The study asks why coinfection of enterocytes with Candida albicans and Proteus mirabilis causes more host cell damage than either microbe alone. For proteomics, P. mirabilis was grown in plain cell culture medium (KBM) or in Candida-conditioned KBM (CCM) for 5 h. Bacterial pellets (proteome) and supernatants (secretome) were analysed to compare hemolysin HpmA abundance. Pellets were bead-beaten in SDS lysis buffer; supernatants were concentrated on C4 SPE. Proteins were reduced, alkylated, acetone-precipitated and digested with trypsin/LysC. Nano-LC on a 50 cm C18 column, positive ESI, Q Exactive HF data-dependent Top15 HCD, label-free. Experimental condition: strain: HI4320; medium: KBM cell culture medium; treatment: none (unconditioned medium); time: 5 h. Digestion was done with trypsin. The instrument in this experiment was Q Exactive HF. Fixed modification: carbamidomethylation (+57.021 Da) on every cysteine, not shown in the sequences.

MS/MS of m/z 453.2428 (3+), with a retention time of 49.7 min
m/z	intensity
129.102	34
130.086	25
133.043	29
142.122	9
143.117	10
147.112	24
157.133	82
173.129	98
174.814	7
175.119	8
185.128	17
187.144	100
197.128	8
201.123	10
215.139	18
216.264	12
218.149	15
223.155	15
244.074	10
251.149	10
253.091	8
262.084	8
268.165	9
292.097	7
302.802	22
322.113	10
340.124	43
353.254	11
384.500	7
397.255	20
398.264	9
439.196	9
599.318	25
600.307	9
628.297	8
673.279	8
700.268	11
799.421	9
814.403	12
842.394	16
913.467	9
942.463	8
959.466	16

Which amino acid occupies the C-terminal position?
Lysine, written K.

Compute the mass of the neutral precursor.
The value is 1356.707 Da, the product of (m/z − 1.00728) and 3.

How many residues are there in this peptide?
12 residues.

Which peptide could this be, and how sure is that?
1. ALTICTVSDHIK (99%)

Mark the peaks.
129.102,y1-18
130.086,y1-17
133.043,immonium C(cam)
147.112,y1
157.133,a2
185.128,b2
268.165,b3-18
322.113,internal SDH-18
340.124,internal SDH
397.255,y3
599.318,y5
799.421,y7
959.466,y8

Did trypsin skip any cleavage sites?
No missed cleavages.